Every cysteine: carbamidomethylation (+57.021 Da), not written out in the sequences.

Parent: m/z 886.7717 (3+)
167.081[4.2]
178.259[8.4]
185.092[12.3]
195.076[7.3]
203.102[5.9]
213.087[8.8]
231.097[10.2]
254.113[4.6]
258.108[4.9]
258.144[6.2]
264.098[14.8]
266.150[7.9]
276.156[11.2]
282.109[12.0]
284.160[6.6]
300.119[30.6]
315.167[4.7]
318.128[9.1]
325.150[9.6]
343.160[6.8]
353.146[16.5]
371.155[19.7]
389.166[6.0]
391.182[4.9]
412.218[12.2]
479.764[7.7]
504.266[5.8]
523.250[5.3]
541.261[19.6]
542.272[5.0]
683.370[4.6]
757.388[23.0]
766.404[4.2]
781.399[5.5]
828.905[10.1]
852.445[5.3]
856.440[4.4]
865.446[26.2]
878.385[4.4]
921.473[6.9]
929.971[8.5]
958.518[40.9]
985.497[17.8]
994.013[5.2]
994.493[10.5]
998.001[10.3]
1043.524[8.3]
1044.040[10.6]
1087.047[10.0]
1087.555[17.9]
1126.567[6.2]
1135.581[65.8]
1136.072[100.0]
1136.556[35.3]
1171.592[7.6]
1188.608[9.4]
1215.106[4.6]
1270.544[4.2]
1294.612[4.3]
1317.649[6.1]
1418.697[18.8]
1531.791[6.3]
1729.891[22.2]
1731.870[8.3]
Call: ETSAPSVQEPTLTETEPQTKLDEK
Probability: 99%
PTMs: none
Molecular formula: C112H184N28O46
Calculated mass: 2657.2920 Da
Mass error: +0.5 ppm
Bond coverage: 17 of 23
Protein's organism: Mus musculus
Observed mass: 2657.293 Da
Stretches of unproven order: E1-T2, P10-T11, P17-K20, E23-K24
Assigned peaks: 167.081 internal PS-18, 185.092 internal PS, 203.102 a2, 213.087 b2-18, 231.097 b2, 258.108 internal QE, 258.144 y2-18, 266.150 internal PSV-18, 276.156 y2, 284.160 internal PSV, 300.119 b3-18, 315.167 internal SVQ, 318.128 b3, 343.160 internal SAPS, 371.155 b4-18, 389.166 b4, 391.182 y3, 412.218 internal PSVQ, 479.764 y8(2+), 504.266 y4, 541.261 internal PSVQE, 683.370 internal PQTKLD, 757.388 y13-18(2+), 766.404 y13(2+), 856.440 y15-18(2+), 865.446 y15(2+), 929.971 y16(2+), 958.518 y8, 985.497 y17-17(2+), 994.013 y17(2+), 1043.524 y18(2+), 1087.047 y19(2+), 1087.555 y9, 1126.567 y20-18(2+), 1135.581 y20(2+), 1171.592 y10-17, 1188.608 y10, 1317.649 y11, 1418.697 y12, 1531.791 y13, 1729.891 y15

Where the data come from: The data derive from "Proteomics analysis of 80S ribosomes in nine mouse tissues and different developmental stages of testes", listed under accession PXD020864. The sample was prepared from Mus musculus. Recorded for this sample: material: brain; time: adult; extract: 80S ribosome (monosome) proteins. Digestion: trypsin. MS instrument: Orbitrap Fusion Lumos | fragmentation: HCD.